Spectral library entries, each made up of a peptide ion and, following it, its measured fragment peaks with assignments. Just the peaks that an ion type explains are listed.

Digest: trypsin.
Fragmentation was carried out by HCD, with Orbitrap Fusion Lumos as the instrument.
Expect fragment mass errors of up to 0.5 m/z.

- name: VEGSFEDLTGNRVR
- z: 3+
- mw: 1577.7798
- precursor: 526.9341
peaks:
1) 175.14|2 "y1"
2) 201.16|29 "a2"
3) 229.10|13 "b2"
4) 408.46|10 "y7^2"
5) 465.92|5 "y8^2"
6) 509.11|3 "b10-H2O^2"
7) 530.58|5 "y9^2"
8) 604.02|7 "y10^2"
9) 647.54|7 "y11^2"
10) 676.16|100 "y12^2"
11) 731.66|10 "y13-H2O^2 or y13-NH3^2"
12) 740.57|40 "y13^2"
Match confidence: 99%

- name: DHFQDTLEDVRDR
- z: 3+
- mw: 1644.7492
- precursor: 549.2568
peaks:
1) 175.14|13 "y1"
2) 225.19|10 "a2"
3) 235.15|7 "b2-H2O"
4) 253.12|49 "b2"
5) 273.33|56 "y4^2"
6) 330.63|6 "y5^2"
7) 400.21|10 "b3"
8) 511.24|32 "y12^3 or b4-NH3"
9) 543.42|33 "prec-H2O^3"
10) 559.98|15 "y9^2"
11) 624.03|27 "y10^2"
12) 697.58|100 "y11^2"
13) 789.40|5 "y6"
14) 1101.43|6 "b9"
Match confidence: 99%

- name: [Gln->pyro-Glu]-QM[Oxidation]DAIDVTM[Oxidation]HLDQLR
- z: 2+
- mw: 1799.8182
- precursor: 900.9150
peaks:
1) 175.11|25 "y1"
2) 259.09|9 "b2"
3) 288.26|11 "y2"
4) 374.16|74 "b3"
5) 375.13|10 "b3 13C"
6) 416.32|49 "y3"
7) 445.21|100 "b4"
8) 446.20|12 "b4 13C"
9) 515.39|10 "y8^2"
10) 530.30|15 "a5"
11) 531.36|36 "y4"
12) 558.25|41 "b5"
13) 564.97|26 "y9^2"
14) 622.50|31 "y10^2"
15) 644.41|31 "y5"
16) 673.29|28 "b6"
17) 674.32|8 "b6 13C"
18) 678.97|18 "y11^2"
19) 714.67|27 "y12^2"
20) 781.46|46 "y6"
21) 782.51|15 "y6 13C"
22) 855.50|13 "b8-H2O"
23) 873.48|9 "b8"
24) 928.50|18 "y7"
25) 929.48|10 "y7 13C"
26) 1029.57|59 "y8"
27) 1030.60|27 "y8 13C"
28) 1128.64|25 "y9"
29) 1243.69|74 "y10"
30) 1244.65|32 "y10 13C"
31) 1356.75|11 "y11"
32) 1385.62|9 "b12"
Match confidence: 99%

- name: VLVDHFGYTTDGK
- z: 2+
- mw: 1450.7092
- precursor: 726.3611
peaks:
1) 147.17|20 "y1"
2) 185.19|90 "a2"
3) 204.17|83 "y2"
4) 213.18|100 "b2"
5) 319.17|33 "y3"
6) 420.24|23 "y4"
7) 513.45|51 "y9^2"
8) 521.30|26 "y5"
9) 536.34|30 "a5"
10) 564.41|32 "b5"
11) 571.02|46 "y10^2"
12) 620.46|91 "y11^2"
13) 676.78|40 "y12^2"
14) 684.29|21 "y6"
15) 711.39|32 "b6"
16) 717.55|41 "prec-H2O^2"
17) 741.42|65 "y7"
18) 742.40|23 "y7 13C"
19) 888.44|74 "y8"
20) 889.38|41 "y8 13C"
21) 931.46|20 "b8"
22) 1025.47|55 "y9"
23) 1026.62|20 "y9 13C"
24) 1140.52|60 "y10"
25) 1141.47|33 "y10 13C"
26) 1239.62|50 "y11"
27) 1240.61|33 "y11 13C"
28) 1248.65|44 "b11"
29) 1249.66|34 "b11 13C"
Match confidence: 99%